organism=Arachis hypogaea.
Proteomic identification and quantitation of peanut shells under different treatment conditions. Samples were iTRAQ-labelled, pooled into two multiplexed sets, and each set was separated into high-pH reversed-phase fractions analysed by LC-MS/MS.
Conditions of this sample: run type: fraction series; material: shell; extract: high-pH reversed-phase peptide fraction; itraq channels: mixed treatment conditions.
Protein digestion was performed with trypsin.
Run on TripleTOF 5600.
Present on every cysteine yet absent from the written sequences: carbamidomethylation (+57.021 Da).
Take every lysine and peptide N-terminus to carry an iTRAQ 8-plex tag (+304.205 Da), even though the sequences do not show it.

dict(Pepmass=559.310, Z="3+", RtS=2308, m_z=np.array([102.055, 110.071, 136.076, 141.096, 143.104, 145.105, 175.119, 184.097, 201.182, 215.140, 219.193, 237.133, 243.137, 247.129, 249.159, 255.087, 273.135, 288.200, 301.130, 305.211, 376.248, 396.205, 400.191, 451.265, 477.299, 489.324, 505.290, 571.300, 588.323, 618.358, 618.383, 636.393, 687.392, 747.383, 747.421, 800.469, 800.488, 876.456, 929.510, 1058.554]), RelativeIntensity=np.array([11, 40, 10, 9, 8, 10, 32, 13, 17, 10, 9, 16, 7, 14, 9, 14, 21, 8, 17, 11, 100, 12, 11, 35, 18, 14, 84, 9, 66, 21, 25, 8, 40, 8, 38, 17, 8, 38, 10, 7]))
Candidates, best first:
1. AELEEIVHYLR - almost certain
Modified residues: only the fixed ones
Chemical formula: C69[13C]7H122N19[15N]O22
Monoisotopic mass: 1674.9248 Da
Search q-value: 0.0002
Observed mass: 1674.908 Da
Order not fixed by the main ion series: none
Peak annotations:
| m/z | ion |
|---|---|
| 175.119 | y1 |
| 288.200 | y2 |
| 451.265 | y3 |
| 588.323 | y4 |
| 687.392 | y5 |
| 800.469 | y6 |
| 929.510 | y7 |
| 1058.554 | y8 |
| 376.248 | b1 |
| 505.290 | b2 |
| 618.383 | b3 |
| 747.421 | b4 |
| 876.456 | b5 |
| 571.300 | y4-NH3 |
| 477.299 | a2 |
| 237.133 | internal-VH |
| 273.135 | internal-HY-CO |
| 301.130 | internal-HY |
| 102.055 | imm(E) |
| 110.071 | imm(H) |
| 136.076 | imm(Y) |
| 305.211 | tag ion |